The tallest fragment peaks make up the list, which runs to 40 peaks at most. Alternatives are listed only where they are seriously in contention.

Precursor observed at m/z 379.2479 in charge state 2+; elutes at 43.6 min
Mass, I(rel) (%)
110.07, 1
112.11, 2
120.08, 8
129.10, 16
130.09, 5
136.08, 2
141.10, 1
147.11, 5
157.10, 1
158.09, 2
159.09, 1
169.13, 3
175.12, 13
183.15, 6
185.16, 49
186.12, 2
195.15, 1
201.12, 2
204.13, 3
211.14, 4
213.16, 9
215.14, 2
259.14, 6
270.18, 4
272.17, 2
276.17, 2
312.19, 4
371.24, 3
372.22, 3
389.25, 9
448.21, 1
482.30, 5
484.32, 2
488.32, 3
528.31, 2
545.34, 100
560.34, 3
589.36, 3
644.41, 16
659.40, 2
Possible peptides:
1. LVGVITR - confident, 99%
Mods: none; Calculated mass: 756.4858 Da; Mass error: -6.0 ppm; Intensity explained: 78%; Bonds covered: 6 of 6; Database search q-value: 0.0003; Species: Vibrio cholerae; Order taken from the database: none
Ions assigned: 129.10 internal VG-CO, 157.10 internal VG, 158.09 y1-NH3+, 175.12 y1+, 185.16 a2+, 195.15 b2-H2O+, 213.16 b2+, 215.14 internal IT, 259.14 y2-NH3+, 270.18 b3+, 276.17 y2+, 371.24 y3-H2O+, 372.22 y3-NH3+, 389.25 y3+, 488.32 y4+, 528.31 y5-NH3+, 545.34 y5+, 644.41 y6+

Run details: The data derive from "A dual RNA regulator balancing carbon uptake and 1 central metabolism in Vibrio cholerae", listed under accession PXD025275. The sample under study is from Vibrio cholerae O1 biovar El Tor str. N16961. Sample conditions: material: cell lysate immunoprecipitate; genotype: wild type with SPA-tagged vcdP over-expression plasmid; treatment: anti-FLAG pull-down; medium: LB; time: mid-log phase. Protein cleavage by trypsin. Measured on Q Exactive Plus (HCD).